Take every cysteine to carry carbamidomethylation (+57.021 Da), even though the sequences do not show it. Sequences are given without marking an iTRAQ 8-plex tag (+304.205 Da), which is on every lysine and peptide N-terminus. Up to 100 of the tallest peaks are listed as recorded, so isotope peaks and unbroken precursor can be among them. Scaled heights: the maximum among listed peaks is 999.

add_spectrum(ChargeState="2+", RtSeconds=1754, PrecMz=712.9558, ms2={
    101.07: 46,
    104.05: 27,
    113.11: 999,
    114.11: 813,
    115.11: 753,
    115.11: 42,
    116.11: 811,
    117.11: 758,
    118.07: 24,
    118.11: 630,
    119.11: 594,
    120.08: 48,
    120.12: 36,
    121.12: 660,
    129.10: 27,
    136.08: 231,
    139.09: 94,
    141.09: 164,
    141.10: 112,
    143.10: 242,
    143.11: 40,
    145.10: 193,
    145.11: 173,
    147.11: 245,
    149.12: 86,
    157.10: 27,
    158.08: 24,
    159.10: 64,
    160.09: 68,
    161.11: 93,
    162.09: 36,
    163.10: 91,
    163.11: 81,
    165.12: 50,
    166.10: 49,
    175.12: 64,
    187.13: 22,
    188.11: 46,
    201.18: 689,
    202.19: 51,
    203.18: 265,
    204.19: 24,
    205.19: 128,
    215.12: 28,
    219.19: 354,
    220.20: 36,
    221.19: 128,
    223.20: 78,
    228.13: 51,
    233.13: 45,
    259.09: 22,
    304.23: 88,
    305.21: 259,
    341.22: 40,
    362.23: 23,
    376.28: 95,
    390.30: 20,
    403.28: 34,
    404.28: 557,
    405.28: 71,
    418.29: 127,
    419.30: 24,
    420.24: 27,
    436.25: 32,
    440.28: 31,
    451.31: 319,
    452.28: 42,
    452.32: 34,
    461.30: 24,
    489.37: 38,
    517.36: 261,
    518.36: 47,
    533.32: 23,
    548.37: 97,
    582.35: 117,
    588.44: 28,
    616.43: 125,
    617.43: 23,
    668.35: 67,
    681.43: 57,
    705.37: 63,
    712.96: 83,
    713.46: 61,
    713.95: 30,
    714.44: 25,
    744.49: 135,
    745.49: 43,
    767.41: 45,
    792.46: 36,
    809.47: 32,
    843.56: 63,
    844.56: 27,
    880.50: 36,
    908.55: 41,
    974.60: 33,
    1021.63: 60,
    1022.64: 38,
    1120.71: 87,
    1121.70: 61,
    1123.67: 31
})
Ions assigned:
451.31 y(1) +K
582.35 y(2) +M
681.43 y(3) +V
809.47 y(4) +Q
908.55 y(5) +V
1021.63 y(6) +L
404.28 b(1) +V
517.36 b(2) +L
616.43 b(3) +V
744.49 b(4) +Q
843.56 b(5) +V
974.60 b(6) +M
792.46 y(4)-NH3
376.28 a(1)
489.37 a(2)
588.44 a(3)
712.96 precursor^2
341.22 internal LVQ
440.28 internal LVQV
101.07 Q immonium
104.05 M immonium
305.21 cleaved tag
113.11 reporter
114.11 reporter
115.11 reporter
115.11 reporter
116.11 reporter
117.11 reporter
118.11 reporter
119.11 reporter
120.12 reporter
121.12 reporter
405.28 b(1) M+1
452.32 y(1) M+1
518.36 b(2) M+1
617.43 b(3) M+1
713.46 precursor^2 M+1
745.49 b(4) M+1
844.56 b(5) M+1
1022.64 y(6) M+1
Sequence: VLVQVMK
P(correct): 98%
Modified residues: only the fixed ones | Error: -5.3 ppm | Backbone bonds with an ion: 6 of 6 | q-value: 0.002 | Source protein: Ribonuclease E (rne, B0JV08) | Position in protein: 92-98 | Order not shown by the fragments: none

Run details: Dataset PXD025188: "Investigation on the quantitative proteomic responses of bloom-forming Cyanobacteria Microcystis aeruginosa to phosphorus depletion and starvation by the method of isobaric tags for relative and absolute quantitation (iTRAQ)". Sample species: Microcystis aeruginosa. Protein cleavage by trypsin. The peptide ions were fragmented by HCD; the mass spectrometer was Q Exactive HF.